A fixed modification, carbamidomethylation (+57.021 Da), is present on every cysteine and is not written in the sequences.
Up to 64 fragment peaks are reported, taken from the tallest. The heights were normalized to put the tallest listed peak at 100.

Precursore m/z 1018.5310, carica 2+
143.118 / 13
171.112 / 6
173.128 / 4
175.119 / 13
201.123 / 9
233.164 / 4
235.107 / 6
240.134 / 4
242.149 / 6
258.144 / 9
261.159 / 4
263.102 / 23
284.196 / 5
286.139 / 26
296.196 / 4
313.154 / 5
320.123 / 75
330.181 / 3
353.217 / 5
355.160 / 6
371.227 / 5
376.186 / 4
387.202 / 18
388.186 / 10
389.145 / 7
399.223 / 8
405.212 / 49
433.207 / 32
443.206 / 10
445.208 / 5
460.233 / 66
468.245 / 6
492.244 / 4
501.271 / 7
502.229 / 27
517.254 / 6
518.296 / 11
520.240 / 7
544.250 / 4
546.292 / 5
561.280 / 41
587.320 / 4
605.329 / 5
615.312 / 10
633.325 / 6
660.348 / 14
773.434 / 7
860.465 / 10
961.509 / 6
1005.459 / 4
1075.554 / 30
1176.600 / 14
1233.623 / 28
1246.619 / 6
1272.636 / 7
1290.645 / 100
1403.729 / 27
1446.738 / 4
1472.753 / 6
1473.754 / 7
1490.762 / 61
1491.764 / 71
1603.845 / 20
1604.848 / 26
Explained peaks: {"y1": 175.12, "y4": 460.23, "y5": 561.28, "y6": 660.35, "y7": 773.43, "y13": 1233.62, "y14": 1290.65, "y15": 1403.73, "y16": 1490.76, "y17": 1603.85, "b2": 263.10, "b3": 320.12, "b4": 433.21, "b5": 546.29, "b6": 633.33, "y4-NH3": 443.21, "y5-NH3": 544.25, "y14-H2O": 1272.64, "y16-H2O": 1472.75, "b6-H2O": 615.31, "a2": 235.11, "a4": 405.21, "a5": 518.30, "a6": 605.33, "int. GI-CO": 143.12, "int. GI": 171.11, "int. IS-CO": 173.13, "int. IS": 201.12, "int. SLG-H2O": 240.13, "int. SLG": 258.14, "int. GII": 284.20, "int. DGI": 286.14, "int. GIIS": 371.23, "int. DGII": 399.22, "y16-H2O isotope": 1473.75, "y16 isotope": 1491.76, "y17 isotope": 1604.85}
Candidates: {"FDGIISLGGTGGTSLVTPGMR": "near certain, 99%"}
Precursor error: +3.3 ppm
Explained intensity: 79%
Backbone bonds with an ion: 12 of 20
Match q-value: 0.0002
Protein match: Uncharacterized protein, UPF0261 family (SAMN05660923_02908, A0A1H3EEV4)
Residues: 93-113
Stretches of unproven order: F1-D2, G9-S14, P18-M20

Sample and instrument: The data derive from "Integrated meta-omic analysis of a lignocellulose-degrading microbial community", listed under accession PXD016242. Sample conditions: organism: SEM1b microbial consortium (Ruminiclostridium thermocellum, Coprothermobacter proteolyticus, Methanothermobacter thermautotrophicus and others); material: cells from culture; medium: spruce cellulose medium; time: 18 h. enzyme=trypsin. Measured on Q Exactive (HCD).